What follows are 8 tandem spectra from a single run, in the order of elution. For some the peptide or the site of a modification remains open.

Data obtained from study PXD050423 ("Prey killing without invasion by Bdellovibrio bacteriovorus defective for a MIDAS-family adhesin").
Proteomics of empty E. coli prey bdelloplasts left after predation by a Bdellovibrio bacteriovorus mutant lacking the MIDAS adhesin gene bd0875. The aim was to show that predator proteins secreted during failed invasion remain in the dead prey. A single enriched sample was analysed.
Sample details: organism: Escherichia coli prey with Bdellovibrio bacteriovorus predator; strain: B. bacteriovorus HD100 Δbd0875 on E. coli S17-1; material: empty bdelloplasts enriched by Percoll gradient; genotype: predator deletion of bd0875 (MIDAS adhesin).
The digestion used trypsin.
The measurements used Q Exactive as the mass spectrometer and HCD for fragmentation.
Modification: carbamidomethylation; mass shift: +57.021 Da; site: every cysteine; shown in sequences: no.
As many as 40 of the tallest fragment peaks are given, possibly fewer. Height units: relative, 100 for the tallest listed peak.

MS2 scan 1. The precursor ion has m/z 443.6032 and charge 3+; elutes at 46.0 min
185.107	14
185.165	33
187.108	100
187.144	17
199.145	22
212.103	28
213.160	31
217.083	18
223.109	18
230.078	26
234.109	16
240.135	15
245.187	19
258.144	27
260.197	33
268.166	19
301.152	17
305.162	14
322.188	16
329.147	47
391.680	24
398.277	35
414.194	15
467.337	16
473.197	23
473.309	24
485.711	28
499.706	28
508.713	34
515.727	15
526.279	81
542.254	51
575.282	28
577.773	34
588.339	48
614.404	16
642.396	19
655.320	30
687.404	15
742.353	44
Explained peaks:
260.197: y2 +IK
473.309: y5 +GGV
588.339: y6 +D
687.404: y7 +V
398.277: b4
642.396: b6 +PF
614.404: a6
Shortlist:
1. KIGVPFVDGGVIK: 0.90
Mods: none | Calculated monoisotopic mass: 1327.7864 Da | Mass error: +1.1 ppm | Intensity explained: 17% | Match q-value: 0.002

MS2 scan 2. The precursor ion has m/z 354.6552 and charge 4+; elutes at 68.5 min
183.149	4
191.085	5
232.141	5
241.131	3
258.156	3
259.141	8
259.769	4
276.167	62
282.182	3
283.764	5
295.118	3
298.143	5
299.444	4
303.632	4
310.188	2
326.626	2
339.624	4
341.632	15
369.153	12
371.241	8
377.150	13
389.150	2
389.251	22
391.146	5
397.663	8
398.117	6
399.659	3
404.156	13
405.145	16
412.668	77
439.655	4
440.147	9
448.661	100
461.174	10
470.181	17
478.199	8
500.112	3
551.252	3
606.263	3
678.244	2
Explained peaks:
276.167: y2 +TR
389.251: y3 +L
500.112: b4
258.156: y2-18
259.141: y2-17
371.241: y3-18
191.085: a2
282.182: int. PIA
Shortlist:
1. SMQDPIADMLTR and a calcium ion in place of two protons (+37.947 Da), position not fixed by the fragments: 0.40

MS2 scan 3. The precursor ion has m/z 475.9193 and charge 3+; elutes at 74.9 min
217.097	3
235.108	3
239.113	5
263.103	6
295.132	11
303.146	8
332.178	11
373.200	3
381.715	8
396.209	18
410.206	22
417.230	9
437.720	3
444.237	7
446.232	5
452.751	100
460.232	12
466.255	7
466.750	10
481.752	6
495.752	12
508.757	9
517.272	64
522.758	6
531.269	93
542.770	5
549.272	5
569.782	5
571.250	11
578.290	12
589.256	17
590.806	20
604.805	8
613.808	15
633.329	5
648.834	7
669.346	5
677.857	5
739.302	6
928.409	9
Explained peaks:
677.857: y12^2
633.329: y11-18^2
669.346: y12-17^2
239.113: b3-18
Shortlist:
1. AANIIGIQIEFAK with a calcium ion in place of two protons (+37.947 Da) (unlocalised): 0.40

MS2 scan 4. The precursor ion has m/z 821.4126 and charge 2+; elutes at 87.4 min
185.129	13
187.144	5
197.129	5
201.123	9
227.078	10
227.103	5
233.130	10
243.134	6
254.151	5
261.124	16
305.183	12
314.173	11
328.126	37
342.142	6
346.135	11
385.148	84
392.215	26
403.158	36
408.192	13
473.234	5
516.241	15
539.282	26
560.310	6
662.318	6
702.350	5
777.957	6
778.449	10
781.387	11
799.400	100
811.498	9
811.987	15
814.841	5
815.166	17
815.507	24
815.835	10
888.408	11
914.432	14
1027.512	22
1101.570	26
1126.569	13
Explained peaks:
305.183: y3 +GTK
392.215: y4 +S
539.282: y5 +F
702.350: y6 +Y
799.400: y7 +P
914.432: y8 +D
1027.512: y9 +L
1126.569: y10 +V
346.135: b3 +(carb)-SNT
403.158: b4 +G
516.241: b5 +L
781.387: y7-18
227.078: b2-18
328.126: b3-18
385.148: b4-18
233.130: int. PY-28
261.124: int. PY
408.192: int. PYF
Shortlist:
1. (carb)-SNTGLVLDPYFSGTK: 0.45
2. (carb)-SNTGLVIDPYFSGTK: 0.45

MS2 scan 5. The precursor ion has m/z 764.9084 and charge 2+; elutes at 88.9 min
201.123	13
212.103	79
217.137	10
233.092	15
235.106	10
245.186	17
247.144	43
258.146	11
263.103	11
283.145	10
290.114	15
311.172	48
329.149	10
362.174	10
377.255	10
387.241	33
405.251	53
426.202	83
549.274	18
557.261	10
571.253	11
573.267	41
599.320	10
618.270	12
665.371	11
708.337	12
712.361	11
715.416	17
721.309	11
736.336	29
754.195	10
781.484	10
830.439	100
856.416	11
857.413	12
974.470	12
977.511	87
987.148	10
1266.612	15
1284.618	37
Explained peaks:
245.186: y2 +II
405.251: b3 +KLY
715.416: b6 +PNV
830.439: b7 +D
977.511: b8 +F
1284.618: b11 +YSG
387.241: b3-18
599.320: b5-17
1266.612: b11-18
377.255: a3
258.146: int. SGI
311.172: int. PNV
362.174: int. VDF
426.202: int. PNVD
573.267: int. PNVDF
Shortlist:
1. KLYPNVDFYSGII: 0.90
Mods: none | Calculated monoisotopic mass: 1527.7973 Da | Mass error: +3.2 ppm | Intensity explained: 59% | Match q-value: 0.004

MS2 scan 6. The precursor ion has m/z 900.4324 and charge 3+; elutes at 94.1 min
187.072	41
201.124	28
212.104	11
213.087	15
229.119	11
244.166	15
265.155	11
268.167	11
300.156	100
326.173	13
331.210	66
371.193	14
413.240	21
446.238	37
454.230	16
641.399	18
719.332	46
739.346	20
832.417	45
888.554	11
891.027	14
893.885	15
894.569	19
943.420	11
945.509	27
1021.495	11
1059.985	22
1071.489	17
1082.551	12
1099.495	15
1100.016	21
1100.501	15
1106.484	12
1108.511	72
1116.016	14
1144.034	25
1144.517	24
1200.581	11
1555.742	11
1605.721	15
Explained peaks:
331.210: y3 +VGR
446.238: y4 +D
719.332: y7 +GTD
832.417: y8 +L
945.509: y9 +L
1082.551: y10 +H
1059.985: y20^2
1108.511: y21^2 +P
1144.034: y22^2 +A
1200.581: y23^2 +L
187.072: b2 +DA
300.156: b3 +L
413.240: b4 +L
1099.495: y21-18^2
Shortlist:
1. DALLAPPAWQEGGSMAHLLGTDDVGR + a sodium ion in place of a proton (+21.982 Da) (site open): 0.40

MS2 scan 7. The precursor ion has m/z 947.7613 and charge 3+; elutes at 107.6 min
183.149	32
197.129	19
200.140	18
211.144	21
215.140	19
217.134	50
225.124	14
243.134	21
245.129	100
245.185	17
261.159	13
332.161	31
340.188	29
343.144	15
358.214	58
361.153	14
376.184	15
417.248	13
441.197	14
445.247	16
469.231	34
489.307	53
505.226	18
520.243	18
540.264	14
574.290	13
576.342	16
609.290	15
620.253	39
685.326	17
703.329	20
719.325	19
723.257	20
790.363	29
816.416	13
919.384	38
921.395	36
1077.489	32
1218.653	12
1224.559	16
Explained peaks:
376.184: y3 +NDK
505.226: y4 +E
620.253: y5 +D
719.325: y6 +V
790.363: y7 +A
921.395: y8 +M
1077.489: y10 +GV
1224.559: y11 +F
361.153: b3 +CTV
723.257: b6 +ACM
919.384: b8 +PV
343.144: b3-18
340.188: int. PIE
469.231: int. PIEE
540.264: int. PIEEA
Shortlist:
1. CTVACMPVPIEEASAFGVMAVDENDK via the M+1 peak: 0.90
Mods: only the fixed ones | Calculated monoisotopic mass: 2839.2537 Da | Intensity explained: 37% | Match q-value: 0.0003

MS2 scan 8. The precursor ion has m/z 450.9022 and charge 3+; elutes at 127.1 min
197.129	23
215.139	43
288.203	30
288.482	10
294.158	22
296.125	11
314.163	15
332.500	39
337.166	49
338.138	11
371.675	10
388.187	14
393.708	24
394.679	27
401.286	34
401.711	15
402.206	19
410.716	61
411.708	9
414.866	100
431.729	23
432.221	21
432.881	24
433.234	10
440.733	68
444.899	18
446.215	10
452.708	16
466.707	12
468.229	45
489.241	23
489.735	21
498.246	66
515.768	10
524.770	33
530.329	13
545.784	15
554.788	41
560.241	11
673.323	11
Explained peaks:
288.203: y2 +LR
401.286: y3 +L
530.329: y4 +E
498.246: y8^2
332.500: y8^3
554.788: y9^2 +L
489.241: y8-18^2
489.735: y8-17^2
545.784: y9-18^2
215.139: a2
444.899: prec-18^3
Shortlist:
1. ELLDQIAELLR with a calcium ion in place of two protons (+37.947 Da) (unlocalised): 0.90